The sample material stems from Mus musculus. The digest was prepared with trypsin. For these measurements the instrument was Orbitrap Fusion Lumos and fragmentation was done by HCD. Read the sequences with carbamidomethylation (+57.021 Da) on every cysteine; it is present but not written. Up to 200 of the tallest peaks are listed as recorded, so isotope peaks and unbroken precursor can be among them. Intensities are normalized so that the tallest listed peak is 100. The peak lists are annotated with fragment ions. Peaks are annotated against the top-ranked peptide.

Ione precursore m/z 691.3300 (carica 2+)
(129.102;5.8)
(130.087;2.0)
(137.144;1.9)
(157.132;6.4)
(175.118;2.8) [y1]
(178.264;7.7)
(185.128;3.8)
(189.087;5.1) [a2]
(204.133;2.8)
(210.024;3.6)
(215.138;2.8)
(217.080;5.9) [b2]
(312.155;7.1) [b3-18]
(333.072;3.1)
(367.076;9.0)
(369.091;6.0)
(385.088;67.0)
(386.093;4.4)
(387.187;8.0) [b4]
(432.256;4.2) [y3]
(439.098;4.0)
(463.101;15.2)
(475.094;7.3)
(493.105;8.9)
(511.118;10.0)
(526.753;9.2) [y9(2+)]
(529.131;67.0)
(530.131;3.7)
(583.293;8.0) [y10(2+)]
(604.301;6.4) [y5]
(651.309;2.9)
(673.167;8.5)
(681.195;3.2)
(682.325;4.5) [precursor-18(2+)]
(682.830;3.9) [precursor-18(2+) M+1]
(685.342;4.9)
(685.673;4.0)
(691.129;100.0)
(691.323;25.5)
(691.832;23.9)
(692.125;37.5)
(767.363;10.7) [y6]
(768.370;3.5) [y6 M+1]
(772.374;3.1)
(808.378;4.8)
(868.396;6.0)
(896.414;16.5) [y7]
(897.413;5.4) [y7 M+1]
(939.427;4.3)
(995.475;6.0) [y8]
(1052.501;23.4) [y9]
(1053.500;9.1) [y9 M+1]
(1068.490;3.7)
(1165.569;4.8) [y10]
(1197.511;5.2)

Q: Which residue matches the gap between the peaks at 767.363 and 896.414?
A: Gap 129.051: glutamate (E), residue mass 129.043.

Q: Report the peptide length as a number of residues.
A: Its length is 12 residues.

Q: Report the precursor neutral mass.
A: Using (m/z − 1.00728) × 2, the mass is 1380.645 Da.

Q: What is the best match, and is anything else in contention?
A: DTLGVEYGDKER [near certain]

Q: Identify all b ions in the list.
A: b2 and b4.

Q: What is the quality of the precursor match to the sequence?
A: From the calculated m/z, 691.3333, an error of -4.8 ppm follows.

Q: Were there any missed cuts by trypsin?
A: 1: after K10.

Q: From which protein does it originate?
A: Guanine nucleotide-binding protein G(o) subunit alpha (Gnao1, P18872), residues 89 to 100.